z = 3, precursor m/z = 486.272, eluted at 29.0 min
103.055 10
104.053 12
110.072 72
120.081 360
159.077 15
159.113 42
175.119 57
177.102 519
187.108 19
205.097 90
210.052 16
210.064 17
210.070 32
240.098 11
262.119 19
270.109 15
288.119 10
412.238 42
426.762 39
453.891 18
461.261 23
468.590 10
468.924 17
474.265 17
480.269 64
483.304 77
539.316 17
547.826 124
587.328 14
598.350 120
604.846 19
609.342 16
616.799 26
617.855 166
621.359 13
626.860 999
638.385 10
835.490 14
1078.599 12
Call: GFGTELTLVAHRR - high, 99%
Modified residues: none
Formula: C64H105N21O18
Calculated monoisotopic mass: 1455.7946 Da
Species: Homo sapiens
Observed mass: 1455.794 Da
Stretches of unproven order: G1-F2, T7-L8, A10-R12
Labelled peaks: H immonium (110.072), F immonium (120.081), internal GT (159.077), y1 (175.119), a2 (177.102), b2 (205.097), b3 (262.119), internal GTE-H2O (270.109), internal GTE (288.119), y7++ (426.762), precursor-H2O+++ (480.269), y8++ (483.304), y4 (539.316), y9++ (547.826), y10++ (598.350), y11-H2O++ (617.855), y5-NH3 (621.359), y11++ (626.860), y5 (638.385), y7-NH3 (835.490)

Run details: The sample was prepared from Homo sapiens. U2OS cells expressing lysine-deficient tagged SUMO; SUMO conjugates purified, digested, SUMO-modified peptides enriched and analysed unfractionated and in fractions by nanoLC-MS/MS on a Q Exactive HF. Recorded for this sample: strain: U2OS; material: cells; method: Q Exactive HF; fraction: F6. The protease here was trypsin. Frag. method: HCD.